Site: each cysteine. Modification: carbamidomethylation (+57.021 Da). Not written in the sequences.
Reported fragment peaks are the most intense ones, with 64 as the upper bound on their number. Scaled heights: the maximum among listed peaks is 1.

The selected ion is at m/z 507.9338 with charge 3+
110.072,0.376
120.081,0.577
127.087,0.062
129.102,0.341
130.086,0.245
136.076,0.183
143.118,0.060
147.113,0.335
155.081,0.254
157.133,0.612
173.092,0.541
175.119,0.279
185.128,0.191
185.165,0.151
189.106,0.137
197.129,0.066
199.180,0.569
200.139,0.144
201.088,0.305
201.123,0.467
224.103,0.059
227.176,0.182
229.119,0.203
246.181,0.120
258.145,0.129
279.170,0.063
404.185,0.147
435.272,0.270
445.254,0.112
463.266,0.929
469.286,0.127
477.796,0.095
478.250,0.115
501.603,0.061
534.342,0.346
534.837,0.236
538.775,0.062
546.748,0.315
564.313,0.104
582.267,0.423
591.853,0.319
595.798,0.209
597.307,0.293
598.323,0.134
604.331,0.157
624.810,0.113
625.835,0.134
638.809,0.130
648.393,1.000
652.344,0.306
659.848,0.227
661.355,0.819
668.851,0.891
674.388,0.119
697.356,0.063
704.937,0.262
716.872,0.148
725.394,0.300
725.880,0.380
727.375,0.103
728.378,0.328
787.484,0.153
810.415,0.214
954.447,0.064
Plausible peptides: unidentified
Precursor neutral mass: 1520.780 Da

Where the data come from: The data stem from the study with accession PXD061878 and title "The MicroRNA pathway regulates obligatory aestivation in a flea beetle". Species of origin: Psylliodes chrysocephalus. Sample details: material: whole body, adult females (pool of 4). The peptides come from proteins digested with trypsin. Instrument: Q Exactive (fragmentation by HCD).